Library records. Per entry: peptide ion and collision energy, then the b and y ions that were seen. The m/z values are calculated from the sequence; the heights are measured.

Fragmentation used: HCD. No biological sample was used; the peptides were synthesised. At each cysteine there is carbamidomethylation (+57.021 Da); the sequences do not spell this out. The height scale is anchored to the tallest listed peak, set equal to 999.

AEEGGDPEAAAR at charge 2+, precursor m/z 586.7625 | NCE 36
175.119: 75 = y1,
201.087: 293 = b2,
246.156: 38 = y2,
307.666: 137 = y6^2,
317.193: 47 = y3,
330.130: 17 = b3,
365.180: 5 = y7^2,
387.151: 4 = b4,
388.230: 159 = y4,
517.273: 49 = y5,
559.199: 4 = b6,
614.326: 999 = y6,
656.252: 3 = b7,
729.353: 33 = y7,
786.374: 53 = y8,
843.396: 215 = y9,
972.438: 160 = y10,
1101.481: 3 = y11

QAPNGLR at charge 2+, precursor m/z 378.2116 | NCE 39
175.119: 403 = y1,
288.203: 999 = y2,
468.220: 783 = b5,
556.320: 36 = y5,
581.304: 40 = b6

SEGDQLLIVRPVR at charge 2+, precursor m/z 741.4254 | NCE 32
175.119: 297 = y1,
217.082: 87 = b2,
274.103: 26 = b3,
370.250: 17 = y6^2,
371.240: 170 = y3,
389.130: 58 = b4,
426.793: 30 = y7^2,
483.335: 45 = y8^2,
517.189: 49 = b5,
527.341: 24 = y4,
547.364: 999 = y9^2,
604.877: 19 = y10^2,
626.410: 49 = y5,
630.273: 67 = b6,
633.388: 414 = y11^2,
697.909: 32 = y12^2,
739.494: 60 = y6,
743.357: 47 = b7,
852.578: 60 = y7,
856.441: 15 = b8,
955.509: 14 = b9,
965.662: 22 = y8,
1111.611: 62 = b10,
1265.769: 13 = y11,
1307.732: 95 = b12

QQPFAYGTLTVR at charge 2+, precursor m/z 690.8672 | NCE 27
175.119: 29 = y1,
257.124: 409 = b2,
274.187: 16 = y2,
354.177: 13 = b3,
375.235: 39 = y3,
488.319: 31 = y4,
501.246: 5 = b4,
514.282: 6 = y9^2,
562.809: 586 = y10^2,
572.283: 14 = b5,
589.367: 37 = y5,
626.838: 7 = y11^2,
646.388: 338 = y6,
735.346: 6 = b6,
809.452: 340 = y7,
880.489: 236 = y8,
1027.557: 76 = y9,
1124.610: 999 = y10,
1252.668: 3 = y11

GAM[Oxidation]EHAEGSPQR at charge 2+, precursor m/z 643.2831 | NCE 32
175.119: 263 = y1,
276.101: 70 = b3,
400.230: 287 = y3,
441.215: 559 = y8^2,
487.262: 41 = y4,
505.736: 59 = y9^2,
542.203: 190 = b5,
544.284: 454 = y5,
579.254: 173 = y10^2,
613.240: 198 = b6,
673.326: 634 = y6,
742.282: 46 = b7,
744.363: 999 = y7,
881.422: 495 = y8,
886.336: 78 = b9,
1010.465: 299 = y9

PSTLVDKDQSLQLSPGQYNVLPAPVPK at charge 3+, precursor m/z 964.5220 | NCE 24
147.113: 22 = y1,
185.092: 34 = b2,
244.166: 292 = y2,
286.140: 48 = b3,
399.224: 105 = b4,
440.287: 100 = y4,
498.292: 155 = b5,
511.324: 16 = y5,
536.269: 15 = b10^2,
592.812: 45 = b11^2,
608.377: 453 = y6,
613.319: 87 = b6,
656.841: 238 = b12^2,
690.388: 999 = y13^2,
713.383: 220 = b13^2,
721.461: 213 = y7,
733.904: 304 = y14^2,
741.414: 23 = b7,
756.899: 357 = b14^2,
790.446: 21 = y15^2,
805.425: 37 = b15^2,
820.529: 44 = y8,
854.475: 37 = y16^2,
856.441: 22 = b8,
897.965: 51 = b17^2,
934.572: 128 = y9,
979.497: 58 = b18^2,
984.500: 60 = b9,
1071.532: 41 = b10,
1086.053: 69 = b20^2,
1097.635: 146 = y10,
1142.595: 77 = b21^2,
1184.616: 133 = b11,
1197.637: 34 = y22^2,
1225.694: 25 = y11,
1226.640: 51 = b23^2,
1282.715: 78 = y12,
1312.674: 81 = b12,
1324.700: 38 = b25^2,
1354.237: 35 = y25^2,
1379.768: 654 = y13,
1425.758: 99 = b13,
1466.800: 206 = y14,
1512.790: 250 = b14,
1579.884: 59 = y15